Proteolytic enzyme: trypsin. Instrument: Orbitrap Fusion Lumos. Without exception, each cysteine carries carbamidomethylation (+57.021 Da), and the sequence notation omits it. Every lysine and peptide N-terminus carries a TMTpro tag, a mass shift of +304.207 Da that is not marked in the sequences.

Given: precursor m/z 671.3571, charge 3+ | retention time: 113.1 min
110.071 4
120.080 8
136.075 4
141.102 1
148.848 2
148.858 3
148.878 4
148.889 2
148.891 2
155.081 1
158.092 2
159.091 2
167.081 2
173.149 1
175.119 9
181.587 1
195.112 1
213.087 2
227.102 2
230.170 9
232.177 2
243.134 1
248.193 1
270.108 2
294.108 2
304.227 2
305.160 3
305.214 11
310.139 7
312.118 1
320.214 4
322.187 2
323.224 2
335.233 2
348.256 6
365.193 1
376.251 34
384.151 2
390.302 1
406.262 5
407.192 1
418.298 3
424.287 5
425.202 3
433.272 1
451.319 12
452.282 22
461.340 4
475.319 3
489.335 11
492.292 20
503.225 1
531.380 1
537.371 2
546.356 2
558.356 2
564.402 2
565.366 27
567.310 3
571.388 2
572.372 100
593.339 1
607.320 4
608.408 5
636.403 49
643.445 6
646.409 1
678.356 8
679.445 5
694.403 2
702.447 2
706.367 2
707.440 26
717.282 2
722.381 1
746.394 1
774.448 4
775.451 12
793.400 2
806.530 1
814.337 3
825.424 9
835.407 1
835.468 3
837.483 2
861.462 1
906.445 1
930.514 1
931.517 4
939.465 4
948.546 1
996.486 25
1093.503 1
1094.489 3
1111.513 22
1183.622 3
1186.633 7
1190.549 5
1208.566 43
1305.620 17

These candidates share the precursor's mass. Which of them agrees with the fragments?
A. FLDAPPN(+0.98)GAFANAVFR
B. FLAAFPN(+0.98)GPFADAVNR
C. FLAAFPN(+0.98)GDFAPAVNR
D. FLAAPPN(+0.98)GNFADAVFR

The answer is D, FLAAPPN(+0.98)GNFADAVFR.

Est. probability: 0.99
Peak labels:
* 120.08 = imm F
* 158.09 = y1-NH3+
* 175.12 = y1+
* 195.11 = internal-PP
* 213.09 = internal-PN(+0.98)
* 270.11 = internal-PN(+0.98)G
* 305.16 = y2-NH3+
* 305.21 = whole tag
* 310.14 = internal-PPN(+0.98)
* 322.19 = y2+
* 384.15 = internal-PN(+0.98)GN
* 424.29 = a1+
* 452.28 = b1+
* 492.29 = y4+
* 537.37 = a2+
* 565.37 = b2+
* 607.32 = y5+
* 608.41 = a3+
* 636.40 = b3+
* 678.36 = y6+
* 679.45 = a4+
* 707.44 = b4+
* 825.42 = y7+
* 939.47 = y8+
* 996.49 = y9+
* 1093.50 = y10-H2O+
* 1094.49 = y10-NH3+
* 1111.51 = y10+
* 1190.55 = y11-H2O+
* 1208.57 = y11+
* 1305.62 = y12+